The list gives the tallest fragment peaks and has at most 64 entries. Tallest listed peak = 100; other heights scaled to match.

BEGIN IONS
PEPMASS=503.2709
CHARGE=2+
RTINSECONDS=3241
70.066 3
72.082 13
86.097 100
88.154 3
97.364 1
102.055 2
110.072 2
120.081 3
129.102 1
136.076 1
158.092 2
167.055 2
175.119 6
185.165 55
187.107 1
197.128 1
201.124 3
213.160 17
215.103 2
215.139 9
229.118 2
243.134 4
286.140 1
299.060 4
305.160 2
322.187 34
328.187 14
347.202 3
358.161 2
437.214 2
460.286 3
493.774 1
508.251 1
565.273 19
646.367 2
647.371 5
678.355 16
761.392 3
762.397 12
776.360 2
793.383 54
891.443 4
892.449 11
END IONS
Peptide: IVDLGADFR [0.99]
Molecular formula: C45H72N12O14
Precursor error: -1.8 ppm
Intensity explained: 84%
Bonds covered: 8 of 8
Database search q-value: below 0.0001
Protein's organism: Paracoccus denitrificans
Peak annotations: 72.082 (Imm-V), 86.097 (Imm-L/I), 120.081 (Imm-F), 158.092 (y1-NH3), 175.119 (y1), 185.165 (a2), 187.107 (internal VD-CO), 201.124 (internal DL-CO), 213.160 (b2), 215.103 (internal VD), 229.118 (internal DL), 286.140 (internal DLG), 305.160 (y2-NH3), 322.187 (y2), 328.187 (b3), 437.214 (y3), 508.251 (y4), 565.273 (y5), 678.355 (y6), 776.360 (y7-NH3), 793.383 (y7), 892.449 (y8)
Probable second peptide in the scan: LEDWLTAR, charge 2, m/z 502.26; its peaks: 243.134 (b2), 347.202 (y3), 358.161 (b3), 460.286 (y4), 646.367 (y5), 761.392 (y6)

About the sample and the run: The sample was sourced from Paracoccus denitrificans SD1. The sample: material: cells. The digesting enzyme was trypsin. The spectra come from Orbitrap Exploris 480, and fragmentation was by HCD.